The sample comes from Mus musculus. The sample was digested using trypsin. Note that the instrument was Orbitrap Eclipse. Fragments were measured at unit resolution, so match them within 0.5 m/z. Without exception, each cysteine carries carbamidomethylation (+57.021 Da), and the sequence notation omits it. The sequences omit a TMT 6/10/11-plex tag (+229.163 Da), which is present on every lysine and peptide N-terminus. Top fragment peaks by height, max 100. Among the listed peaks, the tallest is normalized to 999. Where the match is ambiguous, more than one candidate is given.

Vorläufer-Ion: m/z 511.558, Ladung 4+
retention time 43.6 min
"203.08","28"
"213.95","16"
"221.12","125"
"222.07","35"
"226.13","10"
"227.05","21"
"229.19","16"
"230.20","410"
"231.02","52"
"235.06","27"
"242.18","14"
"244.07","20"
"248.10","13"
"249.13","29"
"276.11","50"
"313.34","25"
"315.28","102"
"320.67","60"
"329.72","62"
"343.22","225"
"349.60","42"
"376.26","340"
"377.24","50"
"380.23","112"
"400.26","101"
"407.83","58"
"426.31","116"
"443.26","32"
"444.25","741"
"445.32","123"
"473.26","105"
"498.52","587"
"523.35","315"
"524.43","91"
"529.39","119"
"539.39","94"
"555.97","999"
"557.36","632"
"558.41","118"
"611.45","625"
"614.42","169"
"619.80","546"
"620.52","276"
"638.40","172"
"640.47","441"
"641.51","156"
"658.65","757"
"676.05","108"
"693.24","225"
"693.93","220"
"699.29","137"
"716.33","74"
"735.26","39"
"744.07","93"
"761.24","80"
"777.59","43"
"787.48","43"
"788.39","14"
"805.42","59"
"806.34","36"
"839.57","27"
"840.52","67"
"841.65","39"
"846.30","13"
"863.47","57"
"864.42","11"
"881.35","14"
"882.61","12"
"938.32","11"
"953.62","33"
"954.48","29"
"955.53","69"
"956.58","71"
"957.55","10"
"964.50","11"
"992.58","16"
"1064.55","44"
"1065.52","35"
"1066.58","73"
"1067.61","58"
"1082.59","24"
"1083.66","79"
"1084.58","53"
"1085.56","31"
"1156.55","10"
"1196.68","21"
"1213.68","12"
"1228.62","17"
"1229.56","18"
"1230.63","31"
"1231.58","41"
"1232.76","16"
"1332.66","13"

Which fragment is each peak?
a(1) at 315.28, b(1) at 343.22, y(1) at 376.26, y(1)+i at 377.24, b(2)-18 at 426.31, b(2) at 444.25, b(2)+i at 445.32, y(4)(2+) at 498.52, y(2) at 523.35, y(2)+i at 524.43, a(3) at 529.39, b(3)-18 at 539.39, y(5)(2+) at 555.97, b(3) at 557.36, b(3)+i at 558.41, y(6)(2+) at 619.80, y(3) at 638.40, b(4)-18 at 640.47, b(4)-18+i at 641.51, y(7)(2+) at 693.24, y(8)(2+) at 744.07, b(5)-18 at 787.48, b(5)-18+i at 788.39, b(5) at 805.42, b(5)+i at 806.34

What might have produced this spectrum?
ITITFQDKDFK
Probability: 99%
Alternative assignments: none close

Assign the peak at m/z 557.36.
m/z 557.36 is labelled b(3), which refers to the first 3 residues (ITI), charge 1+.

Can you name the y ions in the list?
y1, y2, y3, y4, y5, y6, y7 and y8.